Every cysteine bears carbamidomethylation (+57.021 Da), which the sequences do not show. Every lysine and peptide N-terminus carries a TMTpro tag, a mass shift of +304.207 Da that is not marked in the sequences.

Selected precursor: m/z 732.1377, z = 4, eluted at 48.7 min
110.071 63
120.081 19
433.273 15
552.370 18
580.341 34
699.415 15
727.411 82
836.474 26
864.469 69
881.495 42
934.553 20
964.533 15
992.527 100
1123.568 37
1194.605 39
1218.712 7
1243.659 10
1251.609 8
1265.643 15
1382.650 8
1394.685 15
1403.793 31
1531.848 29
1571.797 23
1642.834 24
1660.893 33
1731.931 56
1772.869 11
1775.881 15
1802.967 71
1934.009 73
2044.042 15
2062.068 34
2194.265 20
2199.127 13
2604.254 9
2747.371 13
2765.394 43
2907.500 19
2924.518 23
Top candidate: QFFHQMAAEQGQAGRPAVDTK
P(correct): 0.99
Close rivals: none
Modifications: only the fixed ones; Monoisotopic mass: 2924.5212 Da; Precursor error: +0.2 ppm; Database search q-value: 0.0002; From protein: Proline dehydrogenase (Prodh, F1MAR6); Protein positions: 282-302; Protein's organism: Rattus norvegicus; Precursor neutral mass: 2924.522 Da
Identified fragments:
- 110.07: Imm-H
- 120.08: Imm-F
- 433.27: b1
- 552.37: y2
- 580.34: b2
- 699.42: a3
- 727.41: b3
- 836.47: a4
- 864.47: b4
- 934.55: y6
- 964.53: a5
- 992.53: b5
- 1123.57: b6
- 1194.61: b7
- 1218.71: y9
- 1265.64: b8
- 1394.69: b9
- 1403.79: y11
- 1531.85: y12
- 1660.89: y13
- 1731.93: y14
- 1802.97: y15
- 1934.01: y16
- 2044.04: y17-H2O
- 2062.07: y17
- 2199.13: y18

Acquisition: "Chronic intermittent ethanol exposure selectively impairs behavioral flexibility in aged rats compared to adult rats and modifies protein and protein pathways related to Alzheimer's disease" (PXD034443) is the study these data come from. This sample is of Rattus norvegicus origin. Experimental condition: material: hippocampus; time: aged (70 weeks old at start); tmt mix: ethanol gavage and water gavage rats; fraction: 8. The enzyme used for digestion was trypsin. Spectra from Q Exactive HF.